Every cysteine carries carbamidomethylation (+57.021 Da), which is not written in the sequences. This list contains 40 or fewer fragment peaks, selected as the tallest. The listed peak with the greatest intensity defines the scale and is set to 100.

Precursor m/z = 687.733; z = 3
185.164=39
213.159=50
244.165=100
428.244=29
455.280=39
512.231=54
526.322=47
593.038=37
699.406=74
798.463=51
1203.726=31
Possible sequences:
- LVIELAPEVADLVGDLGLPK: 90%
Molecular formula: C95H161N21O29 | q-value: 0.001 | Protein: Uncharacterized protein (ASPBRDRAFT_42357, A0A1L9UM30) | Species: Aspergillus brasiliensis
Peak assignments: 244.165 = y_2; 699.406 = y_7; 512.231 = internal PEVAD; 798.463 = y_8; 213.159 = b_2; 455.280 = b_4; 185.164 = a_2

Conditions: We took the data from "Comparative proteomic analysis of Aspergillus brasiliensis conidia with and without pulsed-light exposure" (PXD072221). Origin (species): Aspergillus brasiliensis CBS 101740. Sample details: strain: CBS 101740; material: conidia; treatment: untreated control; dose: 0 J/cm2. Proteolysis: trypsin. The mass spectrometer used for acquisition was Q Exactive HF.